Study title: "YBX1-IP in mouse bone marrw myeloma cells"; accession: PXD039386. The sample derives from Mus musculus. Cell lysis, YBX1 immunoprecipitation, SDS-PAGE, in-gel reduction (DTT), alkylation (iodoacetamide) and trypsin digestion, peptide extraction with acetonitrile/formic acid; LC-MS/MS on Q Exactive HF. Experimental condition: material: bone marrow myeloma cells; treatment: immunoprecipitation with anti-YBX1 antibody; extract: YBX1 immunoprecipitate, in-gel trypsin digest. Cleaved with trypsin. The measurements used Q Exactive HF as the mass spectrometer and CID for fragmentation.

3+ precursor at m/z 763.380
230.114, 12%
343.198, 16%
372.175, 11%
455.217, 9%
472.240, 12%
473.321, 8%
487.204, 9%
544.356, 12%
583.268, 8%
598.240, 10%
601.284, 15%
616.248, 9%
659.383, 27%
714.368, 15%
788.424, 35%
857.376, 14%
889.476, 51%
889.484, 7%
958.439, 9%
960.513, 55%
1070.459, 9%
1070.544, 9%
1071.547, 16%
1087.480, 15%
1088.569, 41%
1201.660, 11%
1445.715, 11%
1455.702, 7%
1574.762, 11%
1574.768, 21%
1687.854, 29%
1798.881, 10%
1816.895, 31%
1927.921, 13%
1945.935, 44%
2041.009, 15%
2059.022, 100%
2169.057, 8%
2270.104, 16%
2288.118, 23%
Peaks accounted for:
230.114,b2+
343.198,b3+
372.175,int(LEE)
455.217,b4-NH3+
472.240,b4+
473.321,y3+
487.204,int(ELED)
544.356,y4+
583.268,b5-H2O+
601.284,b5+
659.383,y5+
714.368,b6+
788.424,y6+
889.476,y7+
958.439,b8+
960.513,y8+
1070.459,b9-NH3+
1071.547,y9-NH3+
1087.480,b9+
1088.569,y9+
1201.660,y10+
1445.715,y12+
1574.768,y13+
1687.854,y14+
1798.881,y15-H2O+
1816.895,y15+
1927.921,y16-H2O+
1945.935,y16+
2041.009,y17-H2O+
2059.022,y17+
2169.057,y18-H2O+
2288.118,precursor+
Putative peptide: TQLEELEDELQATEDAK(cam)LR (fair)